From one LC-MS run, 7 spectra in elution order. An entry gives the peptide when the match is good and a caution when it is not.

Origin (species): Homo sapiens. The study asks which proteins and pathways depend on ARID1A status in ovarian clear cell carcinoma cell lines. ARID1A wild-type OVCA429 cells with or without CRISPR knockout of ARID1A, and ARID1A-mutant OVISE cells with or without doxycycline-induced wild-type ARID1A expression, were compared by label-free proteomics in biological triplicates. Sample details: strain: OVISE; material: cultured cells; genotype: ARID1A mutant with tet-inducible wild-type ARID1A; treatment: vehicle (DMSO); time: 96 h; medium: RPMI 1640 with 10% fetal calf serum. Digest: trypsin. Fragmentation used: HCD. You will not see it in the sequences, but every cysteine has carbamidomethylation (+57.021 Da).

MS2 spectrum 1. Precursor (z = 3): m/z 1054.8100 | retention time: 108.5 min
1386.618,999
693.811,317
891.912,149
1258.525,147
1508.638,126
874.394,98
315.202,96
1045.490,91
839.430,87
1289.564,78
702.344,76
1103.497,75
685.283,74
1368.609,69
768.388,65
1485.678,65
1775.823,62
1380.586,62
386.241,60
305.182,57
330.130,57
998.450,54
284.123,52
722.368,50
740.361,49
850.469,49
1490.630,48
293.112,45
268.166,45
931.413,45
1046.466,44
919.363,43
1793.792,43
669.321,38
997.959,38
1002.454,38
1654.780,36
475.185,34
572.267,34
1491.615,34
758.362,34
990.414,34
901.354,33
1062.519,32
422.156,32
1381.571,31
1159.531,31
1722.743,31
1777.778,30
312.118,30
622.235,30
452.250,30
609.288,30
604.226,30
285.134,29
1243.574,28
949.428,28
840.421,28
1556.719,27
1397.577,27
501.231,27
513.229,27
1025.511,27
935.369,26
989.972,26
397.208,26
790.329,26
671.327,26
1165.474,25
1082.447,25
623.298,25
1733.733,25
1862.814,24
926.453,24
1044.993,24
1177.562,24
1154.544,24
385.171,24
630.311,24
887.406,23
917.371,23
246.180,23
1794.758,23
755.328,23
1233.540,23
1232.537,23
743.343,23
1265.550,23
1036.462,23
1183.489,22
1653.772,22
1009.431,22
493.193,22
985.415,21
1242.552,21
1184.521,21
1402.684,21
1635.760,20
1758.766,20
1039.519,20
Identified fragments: [(305.182, "y3 +TGK"), (452.250, "y4 +F"), (702.344, "y6 +SY"), (874.394, "y8 +GD"), (1002.454, "y9 +Q"), (1103.497, "y10 +T"), (1232.537, "y11 +E"), (1289.564, "y12 +G"), (1386.618, "y13 +P"), (693.811, "y13++"), (1485.678, "y14 +V"), (743.343, "y14++"), (1556.719, "y15 +A"), (1653.772, "y16 +P"), (330.130, "b3 +EAE"), (493.193, "b4 +Y"), (622.235, "b5 +E"), (1265.550, "b11"), (1380.586, "b12 +D"), (1508.638, "b13 +Q"), (985.415, "y9-NH3"), (1368.609, "y13-H2O"), (1635.760, "y16-H2O"), (312.118, "b3-H2O"), (475.185, "b4-H2O"), (604.226, "b5-H2O"), (919.363, "b8-H2O"), (990.414, "b9-H2O"), (1490.630, "b13-H2O"), (1491.615, "b13-NH3"), (1758.766, "b16-NH3"), (268.166, "internal PAV"), (284.123, "internal PGE"), (293.112, "internal EY"), (385.171, "internal PGET"), (386.241, "internal SVAK"), (422.156, "internal EYE"), (501.231, "internal KEDQ"), (513.229, "internal PGETQ"), (1233.540, "y11 isotope"), (1654.780, "y16 isotope")]
Best hit: EAEYEESVAKEDQPAVPGETQGDSYFTGK isolated at M+1
Assignment confidence: 0.90
Modified residues: none
Elemental formula: C136H201N33O54
Intensity explained: 57%
Bonds covered: 17 of 28
Source protein: WD repeat-containing protein 3 (WDR3, Q9UNX4)
Residues: 720-748
Measured neutral mass: 3161.408 Da (M+1 peak)

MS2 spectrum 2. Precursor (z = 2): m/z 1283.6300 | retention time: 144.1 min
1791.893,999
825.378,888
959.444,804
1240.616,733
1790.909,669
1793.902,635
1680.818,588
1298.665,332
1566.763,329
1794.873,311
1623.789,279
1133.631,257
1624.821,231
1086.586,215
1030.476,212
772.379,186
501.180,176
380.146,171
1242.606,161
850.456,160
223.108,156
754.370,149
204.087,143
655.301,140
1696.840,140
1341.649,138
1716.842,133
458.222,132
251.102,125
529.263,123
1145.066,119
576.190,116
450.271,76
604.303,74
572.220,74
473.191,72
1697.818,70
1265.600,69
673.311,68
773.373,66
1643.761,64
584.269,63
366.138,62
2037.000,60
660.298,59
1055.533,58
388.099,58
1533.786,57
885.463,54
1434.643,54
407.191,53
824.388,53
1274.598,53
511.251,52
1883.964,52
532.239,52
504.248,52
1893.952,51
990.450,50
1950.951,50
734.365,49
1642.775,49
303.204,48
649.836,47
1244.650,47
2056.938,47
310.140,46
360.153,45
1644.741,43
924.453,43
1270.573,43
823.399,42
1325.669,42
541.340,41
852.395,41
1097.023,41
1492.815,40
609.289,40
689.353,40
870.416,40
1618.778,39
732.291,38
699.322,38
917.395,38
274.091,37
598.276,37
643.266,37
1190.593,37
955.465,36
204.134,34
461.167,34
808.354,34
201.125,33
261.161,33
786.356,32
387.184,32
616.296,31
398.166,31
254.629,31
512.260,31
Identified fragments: [(604.303, "y5"), (959.444, "y8 +PEE"), (1030.476, "y9 +A"), (1240.616, "y11 +PL"), (1341.649, "y12 +T"), (1566.763, "y14 +PQ"), (1623.789, "y15 +G"), (1680.818, "y16 +G"), (1793.902, "y17 +L"), (2037.000, "y20 +SGV"), (387.184, "b4"), (458.222, "b5 +A"), (529.263, "b6 +A"), (616.296, "b7 +S"), (673.311, "b8 +G"), (772.379, "b9 +V"), (885.463, "b10 +L"), (1325.669, "b15"), (511.251, "b6-H2O"), (598.276, "b7-H2O"), (655.301, "b8-H2O"), (754.370, "b9-H2O")]
Best hit: DSLAAASGVLGGPQTPLAPEEETQAR isolated at M+1
Assignment confidence: 0.90
Modified residues: none
Elemental formula: C108H177N31O41
Intensity explained: 37%
Bonds covered: 14 of 25
Source protein: Choline/ethanolamine transporter FLVCR1 (FLVCR1, Q9Y5Y0)
Residues: 55-80
Measured neutral mass: 2565.245 Da (M+1 peak)

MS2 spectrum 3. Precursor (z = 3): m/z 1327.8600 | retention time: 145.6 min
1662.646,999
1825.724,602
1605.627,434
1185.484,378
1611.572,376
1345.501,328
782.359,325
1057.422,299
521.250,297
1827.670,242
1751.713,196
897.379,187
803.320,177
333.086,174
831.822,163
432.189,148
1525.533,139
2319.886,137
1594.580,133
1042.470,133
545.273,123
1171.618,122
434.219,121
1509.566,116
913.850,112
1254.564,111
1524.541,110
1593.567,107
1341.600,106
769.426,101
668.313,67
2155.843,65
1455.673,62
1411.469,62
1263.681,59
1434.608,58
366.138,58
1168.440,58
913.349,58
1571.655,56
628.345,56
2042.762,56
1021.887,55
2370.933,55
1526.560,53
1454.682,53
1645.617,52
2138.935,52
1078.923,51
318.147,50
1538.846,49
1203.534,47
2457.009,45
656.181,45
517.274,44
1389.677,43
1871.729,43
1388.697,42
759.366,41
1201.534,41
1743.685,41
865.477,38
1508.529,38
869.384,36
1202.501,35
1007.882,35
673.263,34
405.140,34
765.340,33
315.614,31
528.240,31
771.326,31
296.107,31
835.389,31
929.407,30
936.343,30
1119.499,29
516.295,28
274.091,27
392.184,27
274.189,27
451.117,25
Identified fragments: [(274.189, "y2 +VR"), (434.219, "y3 +C"), (521.250, "y4 +S"), (668.313, "y5 +F"), (782.359, "y6 +N"), (897.379, "y7 +D"), (1057.422, "y8 +C"), (1185.484, "y9 +Q"), (1345.501, "y10 +C"), (673.263, "y10++"), (1605.627, "y12 +PY"), (803.320, "y12++"), (1662.646, "y13 +G"), (831.822, "y13++"), (1825.724, "y14 +Y"), (913.349, "y14++"), (2457.009, "y20"), (333.086, "b3 +GDC"), (656.181, "b5 +YC"), (1411.469, "b11"), (1524.541, "b12 +L"), (1611.572, "b13 +S"), (1871.729, "b15 +PY"), (936.343, "b15++"), (2042.762, "b17 +GN"), (1021.887, "b17++"), (2155.843, "b18 +I"), (765.340, "y6-NH3"), (1168.440, "y9-NH3"), (1645.617, "y13-NH3"), (1593.567, "b13-H2O"), (1594.580, "b13-NH3"), (318.147, "internal PYG"), (432.189, "internal PYGN"), (545.273, "internal PYGNI"), (913.850, "y14++ isotope"), (1525.533, "b12 isotope")]
Best hit: GDCYCGQCICHLSPYGNIYGPYCQCDNFSCVR isolated at M+1
Assignment confidence: 0.90
Modified residues: only the fixed ones
Elemental formula: C165H238N48O54S7
Intensity explained: 70%
Bonds covered: 19 of 31
Source protein: Integrin beta-6 (ITGB6, P18564)
Residues: 515-546
Measured neutral mass: 3980.558 Da (M+1 peak)

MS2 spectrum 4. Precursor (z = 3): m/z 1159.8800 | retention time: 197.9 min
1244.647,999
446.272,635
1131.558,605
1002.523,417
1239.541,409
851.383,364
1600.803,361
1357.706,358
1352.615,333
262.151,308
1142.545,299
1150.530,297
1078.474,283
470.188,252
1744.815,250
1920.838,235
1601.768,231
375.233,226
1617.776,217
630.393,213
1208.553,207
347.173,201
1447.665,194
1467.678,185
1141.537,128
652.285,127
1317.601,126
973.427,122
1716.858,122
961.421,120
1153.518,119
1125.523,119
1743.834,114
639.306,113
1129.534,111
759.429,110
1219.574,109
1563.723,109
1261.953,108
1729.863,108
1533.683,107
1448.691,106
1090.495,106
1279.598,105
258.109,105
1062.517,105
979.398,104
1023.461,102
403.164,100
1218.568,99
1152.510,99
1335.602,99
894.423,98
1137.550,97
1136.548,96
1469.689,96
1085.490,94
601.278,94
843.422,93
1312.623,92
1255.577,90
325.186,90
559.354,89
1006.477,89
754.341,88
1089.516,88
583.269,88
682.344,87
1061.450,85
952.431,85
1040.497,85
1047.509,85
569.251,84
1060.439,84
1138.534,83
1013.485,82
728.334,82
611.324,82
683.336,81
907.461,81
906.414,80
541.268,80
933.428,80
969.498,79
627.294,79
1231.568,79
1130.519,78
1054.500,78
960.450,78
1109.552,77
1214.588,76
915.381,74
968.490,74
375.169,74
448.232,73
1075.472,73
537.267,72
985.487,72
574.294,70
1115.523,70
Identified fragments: [(262.151, "y2 +SR"), (375.233, "y3 +L"), (446.272, "y4 +A"), (559.354, "y5 +I"), (630.393, "y6 +A"), (759.429, "y7 +E"), (1002.523, "y9 +NE"), (1131.558, "y10 +E"), (1244.647, "y11 +L"), (1357.706, "y12 +I"), (1600.803, "y14 +DQ"), (1062.517, "y28+++"), (979.398, "b8"), (1078.474, "b9 +V"), (985.487, "y9-NH3"), (1047.509, "y18-NH3++"), (403.164, "b3-H2O"), (1060.439, "b9-H2O"), (1061.450, "b9-NH3")]
Best hit: EYQENSDIVSDSPVWQDQILENEEAIALSR
Assignment confidence: 0.90
Modified residues: none
Elemental formula: C149H229N39O57
Intensity explained: 35%
Bonds covered: 14 of 29
Source protein: Rab proteins geranylgeranyltransferase component A 1 (CHM, P24386)
Residues: 61-90
Measured neutral mass: 3476.618 Da

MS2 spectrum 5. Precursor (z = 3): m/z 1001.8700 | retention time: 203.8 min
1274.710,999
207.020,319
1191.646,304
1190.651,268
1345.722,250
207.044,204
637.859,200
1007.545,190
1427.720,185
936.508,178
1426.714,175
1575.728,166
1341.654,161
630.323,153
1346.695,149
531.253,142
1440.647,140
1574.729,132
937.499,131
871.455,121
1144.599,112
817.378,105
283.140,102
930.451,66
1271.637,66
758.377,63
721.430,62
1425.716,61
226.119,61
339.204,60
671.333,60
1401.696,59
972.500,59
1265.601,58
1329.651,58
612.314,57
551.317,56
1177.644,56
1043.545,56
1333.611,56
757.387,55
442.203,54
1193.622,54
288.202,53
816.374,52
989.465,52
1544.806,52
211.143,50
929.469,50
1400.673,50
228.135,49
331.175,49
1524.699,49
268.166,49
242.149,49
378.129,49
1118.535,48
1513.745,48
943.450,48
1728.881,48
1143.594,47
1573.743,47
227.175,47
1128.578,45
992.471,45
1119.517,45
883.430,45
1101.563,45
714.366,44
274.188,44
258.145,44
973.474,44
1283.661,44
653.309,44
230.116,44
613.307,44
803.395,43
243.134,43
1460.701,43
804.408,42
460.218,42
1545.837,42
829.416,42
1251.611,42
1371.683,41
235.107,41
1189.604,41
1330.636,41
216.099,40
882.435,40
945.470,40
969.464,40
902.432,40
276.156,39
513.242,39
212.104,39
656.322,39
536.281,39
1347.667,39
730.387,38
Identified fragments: [(551.317, "y5"), (276.156, "y5++"), (721.430, "y7 +GI"), (936.508, "y9 +SQ"), (1007.545, "y10 +A"), (1177.644, "y12 +GL"), (1274.710, "y13 +P"), (637.859, "y13++"), (1345.722, "y14 +A"), (1544.806, "y16 +AQ"), (212.104, "b3 +GGP"), (460.218, "b5 +FT"), (531.253, "b6 +A"), (630.323, "b7 +V"), (758.377, "b8 +Q"), (871.455, "b9 +I"), (972.500, "b10 +T"), (1728.881, "b18"), (442.203, "b5-H2O"), (513.242, "b6-H2O"), (612.314, "b7-H2O"), (1271.637, "b13-NH3"), (730.387, "a8"), (226.119, "internal APG"), (242.149, "internal GLA"), (258.145, "internal GIS"), (268.166, "internal PGL")]
Best hit: GGPFTAVQITNTTGLAQAPGLASQGISFGIK isolated at M+1
Assignment confidence: 0.85
Other possibilities: something unlisted (confidence 0.15)
Modified residues: none
Elemental formula: C134H216N36O42
Intensity explained: 37%
Bonds covered: 15 of 30
Source protein: G patch domain-containing protein 8 (GPATCH8, Q9UKJ3)
Residues: 258-288
Measured neutral mass: 3002.588 Da (M+1 peak)

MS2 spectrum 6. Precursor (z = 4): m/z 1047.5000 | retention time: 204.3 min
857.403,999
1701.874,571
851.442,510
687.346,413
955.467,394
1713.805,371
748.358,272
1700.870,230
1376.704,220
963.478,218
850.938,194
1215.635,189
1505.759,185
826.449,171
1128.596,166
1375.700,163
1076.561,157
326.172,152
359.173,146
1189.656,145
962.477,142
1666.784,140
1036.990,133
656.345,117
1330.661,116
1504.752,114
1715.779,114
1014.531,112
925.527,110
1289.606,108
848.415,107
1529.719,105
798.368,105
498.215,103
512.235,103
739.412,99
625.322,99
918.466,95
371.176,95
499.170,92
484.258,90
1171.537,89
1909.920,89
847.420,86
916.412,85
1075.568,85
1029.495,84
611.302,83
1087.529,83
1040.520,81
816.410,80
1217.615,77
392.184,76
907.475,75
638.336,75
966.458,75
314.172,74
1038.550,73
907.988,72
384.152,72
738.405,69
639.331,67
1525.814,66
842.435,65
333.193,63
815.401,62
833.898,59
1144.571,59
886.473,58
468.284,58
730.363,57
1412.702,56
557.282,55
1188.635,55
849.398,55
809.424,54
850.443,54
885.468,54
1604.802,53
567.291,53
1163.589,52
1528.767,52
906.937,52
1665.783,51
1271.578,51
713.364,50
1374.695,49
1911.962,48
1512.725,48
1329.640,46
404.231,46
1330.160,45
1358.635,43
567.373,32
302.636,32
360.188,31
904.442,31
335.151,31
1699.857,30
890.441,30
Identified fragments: [(335.151, "y2 +CR"), (498.215, "y3 +Y"), (611.302, "y4 +L"), (748.358, "y5 +H"), (847.420, "y6 +V"), (918.466, "y7 +A"), (1128.596, "y9 +PL"), (1215.635, "y10 +S"), (1330.661, "y11 +D"), (1713.805, "y15"), (857.403, "y15++"), (906.937, "y16++ +V"), (1909.920, "y17 +P"), (955.467, "y17++"), (1036.990, "y18++ +Y"), (1087.529, "y19++ +T"), (359.173, "b3 +MNI"), (557.282, "b5 +PT"), (656.345, "b6 +V"), (713.364, "b7 +G"), (826.449, "b8 +I"), (925.527, "b9 +V"), (1529.719, "b14"), (1014.531, "y8-NH3"), (848.415, "y15-H2O++"), (638.336, "b6-H2O"), (809.424, "b8-NH3"), (371.176, "internal PCL"), (384.152, "internal PGND"), (468.284, "internal PTVGI"), (484.258, "internal PCLI")]
Best hit: MNIPTVGIVDTNCNPCLITYPVPGNDDSPLAVHLYCR isolated at M+1
Assignment confidence: 0.60
Other possibilities: MNIPTVGIVDTN[+0.9840]CNPCLITYPVPGNDDSPLAVHLYCR (confidence 0.15); MNIPTVGIVDTNCN[+0.9840]PCLITYPVPGNDDSPLAVHLYCR (confidence 0.15)
Source protein: Small ribosomal subunit protein uS2m (MRPS2, Q9Y399)
Residues: 215-251
Measured neutral mass: 4185.971 Da (M+1 peak)

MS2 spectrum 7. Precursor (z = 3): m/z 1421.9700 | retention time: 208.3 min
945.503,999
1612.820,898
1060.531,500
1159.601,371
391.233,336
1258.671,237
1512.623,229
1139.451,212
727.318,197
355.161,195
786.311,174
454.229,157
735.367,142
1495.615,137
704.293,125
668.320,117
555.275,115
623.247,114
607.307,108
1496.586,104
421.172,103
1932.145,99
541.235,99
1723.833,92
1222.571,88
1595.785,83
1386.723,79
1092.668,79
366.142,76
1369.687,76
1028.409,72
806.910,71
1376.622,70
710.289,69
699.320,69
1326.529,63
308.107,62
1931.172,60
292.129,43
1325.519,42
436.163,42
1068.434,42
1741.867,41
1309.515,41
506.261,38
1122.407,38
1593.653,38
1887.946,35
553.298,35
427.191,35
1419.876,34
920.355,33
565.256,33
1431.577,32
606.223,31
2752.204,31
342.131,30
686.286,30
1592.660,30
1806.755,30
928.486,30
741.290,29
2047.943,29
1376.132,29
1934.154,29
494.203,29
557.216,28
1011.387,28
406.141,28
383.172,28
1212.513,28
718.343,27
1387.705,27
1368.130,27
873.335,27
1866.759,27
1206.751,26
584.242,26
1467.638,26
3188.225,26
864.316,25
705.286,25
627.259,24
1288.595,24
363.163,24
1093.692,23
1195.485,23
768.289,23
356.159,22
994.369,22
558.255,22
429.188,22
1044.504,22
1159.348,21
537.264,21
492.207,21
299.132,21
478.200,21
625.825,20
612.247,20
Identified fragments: [(391.233, "y3 +PFK"), (506.261, "y4 +D"), (607.307, "y5 +T"), (735.367, "y6 +Q"), (945.503, "y8 +PI"), (1060.531, "y9 +D"), (1159.601, "y10 +V"), (1258.671, "y11 +V"), (1386.723, "y12 +Q"), (1612.820, "y14 +PE"), (806.910, "y14++"), (1887.946, "y16 +FQ"), (1376.132, "y23++"), (494.203, "b4"), (623.247, "b5 +E"), (786.311, "b6 +Y"), (1326.529, "b11"), (1512.623, "b12 +W"), (718.343, "y6-NH3"), (928.486, "y8-NH3"), (1369.687, "y12-NH3"), (1595.785, "y14-NH3"), (1723.833, "y15-NH3"), (606.223, "b5-NH3"), (1309.515, "b11-NH3"), (1592.660, "b13-NH3"), (292.129, "internal YQ"), (299.132, "internal PNS"), (308.107, "internal FC"), (342.131, "internal PED"), (355.161, "internal QPE"), (363.163, "internal AYQ"), (421.172, "internal YQE"), (427.191, "internal PNSQ"), (429.188, "internal QNW"), (436.163, "internal CFQ"), (454.229, "internal PEQV"), (492.207, "internal AYQE"), (541.235, "internal PNSQN"), (553.298, "internal PEQVV"), (555.275, "internal PIQTD"), (557.216, "internal PEDTN"), (668.320, "internal PEQVVD"), (704.293, "internal PEDTNF"), (727.318, "internal PNSQNW"), (1593.653, "b13-NH3 isotope")]
Best hit: MAYQEYPNSQNWPEDTNFCFQPEQVVDPIQTDPFK isolated at M+1
Assignment confidence: 0.65
Other possibilities: MAYQEYPNSQNWPEDTN[+0.9840]FCFQPEQVVDPIQTDPFK (confidence 0.15); MAYQEYPNSQNWPEDTNFCFQ[+0.9840]PEQVVDPIQTDPFK (confidence 0.10)
Source protein: Microtubule-associated protein 4 (MAP4, P27816)
Residues: 108-142
Measured neutral mass: 4262.888 Da (M+1 peak)